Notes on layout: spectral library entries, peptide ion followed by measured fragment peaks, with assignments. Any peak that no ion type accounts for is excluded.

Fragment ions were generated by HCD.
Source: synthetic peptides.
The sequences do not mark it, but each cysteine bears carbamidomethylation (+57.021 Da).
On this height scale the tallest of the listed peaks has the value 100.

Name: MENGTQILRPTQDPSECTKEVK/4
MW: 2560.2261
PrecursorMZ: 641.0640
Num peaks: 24
104.053 8 immonium M
129.102 20 y1-H2O+
147.113 11 y1+
233.095 33 a2+
246.181 17 y2+
261.090 42 b2+
539.266 59 y9++
634.330 15 y16+++
636.566 30 prec-H2O++++
636.811 48 prec-NH3++++
637.057 28 prec-NH3++++ isotope
677.019 13 y17+++
710.699 15 y18+++
729.707 40 y19+++
742.862 11 b13++
759.861 7 y13++
767.722 100 y20+++
791.391 8 b14++
810.739 36 y21+++
837.914 11 y14++
894.449 14 y15++
950.991 10 y16++
1015.023 20 y17++
1077.525 7 y9+
Estimated probability: 99%

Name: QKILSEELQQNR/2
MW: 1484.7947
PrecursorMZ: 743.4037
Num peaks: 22
175.119 1 y1+
239.150 6 b2-H2O+
240.134 7 b2-NH3+
257.160 2 b2+
289.161 1 y2+
352.234 1 b3-H2O+
353.218 3 b3-NH3+
370.244 7 b3+
417.220 2 y3+
465.318 1 b4-H2O+
466.300 4 b4-NH3+
483.328 2 b4+
545.278 3 y4+
658.363 3 y5+
679.376 2 y11++
734.399 50 prec-H2O++
734.894 100 prec-NH3++
787.405 3 y6+
916.449 4 y7+
1003.479 12 y8+
1116.563 12 y9+
1229.647 10 y10+
Estimated probability: 99%

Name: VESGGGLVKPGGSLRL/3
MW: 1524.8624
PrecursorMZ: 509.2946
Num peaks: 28
145.061 2 internal SG
201.123 43 a2+
228.134 4 internal GGL
228.171 7 internal VK
229.118 20 b2+
259.104 12 internal SGGG
271.177 1 y2-NH3+
285.155 6 internal GGGL
350.211 7 y7++
414.258 8 y8++
463.792 1 y9++
545.345 2 y5+
548.846 2 y11++
568.321 3 internal PGGSLR
577.359 2 y12++
582.285 2 b7-H2O+
602.362 9 y6+
605.866 4 y13++
640.379 2 y14-H2O++
649.383 17 y14++
681.409 2 y7-H2O+
682.389 6 y7-NH3+
699.415 100 y7+
704.896 3 y15-H2O++
713.905 5 y15++
810.487 3 y8-NH3+
827.510 27 y8+
926.578 14 y9+
Estimated probability: 99%

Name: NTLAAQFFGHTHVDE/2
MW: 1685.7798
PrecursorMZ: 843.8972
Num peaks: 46
188.103 26 a2+
198.087 18 b2-H2O+
216.098 100 b2+
301.187 32 a3+
311.171 42 b3-H2O+
329.182 88 b3+
362.155 8 y3+
382.209 11 b4-H2O+
383.193 15 b4-NH3+
400.219 86 b4+
453.247 18 b5-H2O+
454.229 12 b5-NH3+
471.257 30 b5+
499.214 24 y4+
581.303 9 b6-H2O+
582.290 10 b6-NH3+
599.317 20 b6+
600.258 32 y5+
644.292 19 y11++
654.317 17 b12-H2O++
663.324 80 b12++
679.810 35 y12++
704.346 12 b13-NH3++
712.857 54 b13++
729.359 13 b7-NH3+
736.352 61 y13++
737.322 24 y6+
746.384 18 b7+
770.370 48 b14++
786.880 17 y14++
794.345 67 y7+
834.893 75 prec-H2O++
835.389 100 prec-NH3++
941.412 74 y8+
1070.476 8 y9-H2O+
1087.539 10 b10+
1088.480 87 y9+
1188.582 9 b11+
1198.528 11 y10-H2O+
1199.514 39 y10-NH3+
1216.537 42 y10+
1287.576 96 y11+
1325.647 13 b12+
1341.598 8 y12-NH3+
1358.615 90 y12+
1471.703 22 y13+
Estimated probability: 99%